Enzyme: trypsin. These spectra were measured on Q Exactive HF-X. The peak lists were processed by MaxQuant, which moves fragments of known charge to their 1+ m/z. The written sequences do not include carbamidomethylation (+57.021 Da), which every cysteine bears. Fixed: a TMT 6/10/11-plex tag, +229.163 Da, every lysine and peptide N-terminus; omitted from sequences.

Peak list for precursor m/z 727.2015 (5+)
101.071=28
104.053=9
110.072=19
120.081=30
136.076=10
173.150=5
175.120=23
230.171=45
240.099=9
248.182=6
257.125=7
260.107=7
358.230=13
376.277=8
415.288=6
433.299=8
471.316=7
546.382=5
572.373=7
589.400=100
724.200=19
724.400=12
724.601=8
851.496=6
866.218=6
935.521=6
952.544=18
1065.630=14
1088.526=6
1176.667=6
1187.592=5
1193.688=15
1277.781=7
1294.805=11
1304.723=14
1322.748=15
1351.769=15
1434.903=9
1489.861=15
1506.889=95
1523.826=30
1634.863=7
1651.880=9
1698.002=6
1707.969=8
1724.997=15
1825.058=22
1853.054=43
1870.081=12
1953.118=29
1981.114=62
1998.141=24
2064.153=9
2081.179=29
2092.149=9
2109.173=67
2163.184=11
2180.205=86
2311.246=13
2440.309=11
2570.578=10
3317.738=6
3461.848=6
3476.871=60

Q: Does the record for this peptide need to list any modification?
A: Negative.

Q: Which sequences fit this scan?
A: QLFYKRPDFAQQQAMQQLTFDGKR
Estimated probability: 99%
Competing matches: none found

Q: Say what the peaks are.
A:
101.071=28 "immonium Q"
104.053=9 "immonium M"
110.072=19 "none"
120.081=30 "immonium F"
136.076=10 "immonium Y"
173.150=5 "none"
175.120=23 "y1"
230.171=45 "whole tag"
240.099=9 "none"
248.182=6 "none"
257.125=7 "int(QQ)"
260.107=7 "int(MQ)"
358.230=13 "b1"
376.277=8 "none"
415.288=6 "int(GK)"
433.299=8 "none"
471.316=7 "b2"
546.382=5 "none"
572.373=7 "y3-NH3"
589.400=100 "y3"
724.200=19 "none"
724.400=12 "none"
724.601=8 "none"
851.496=6 "y5"
866.218=6 "none"
935.521=6 "y6-NH3"
952.544=18 "y6"
1065.630=14 "y7"
1088.526=6 "none"
1176.667=6 "y8-NH3"
1187.592=5 "none"
1193.688=15 "y8"
1277.781=7 "b6-NH3"
1294.805=11 "b6"
1304.723=14 "y9-NH3"
1322.748=15 "none"
1351.769=15 "none"
1434.903=9 "none"
1489.861=15 "b8-NH3"
1506.889=95 "b8"
1523.826=30 "y11"
1634.863=7 "y12-NH3"
1651.880=9 "y12"
1698.002=6 "none"
1707.969=8 "b10-NH3"
1724.997=15 "b10"
1825.058=22 "a11"
1853.054=43 "b11"
1870.081=12 "none"
1953.118=29 "a12"
1981.114=62 "b12"
1998.141=24 "none"
2064.153=9 "none"
2081.179=29 "a13"
2092.149=9 "b13-NH3"
2109.173=67 "b13"
2163.184=11 "b14-NH3"
2180.205=86 "b14"
2311.246=13 "b15"
2440.309=11 "none"
2570.578=10 "none"
3317.738=6 "none"
3461.848=6 "none"
3476.871=60 "none"

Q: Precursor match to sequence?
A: Since the calculated m/z is 727.2013, the error works out to +0.3 ppm.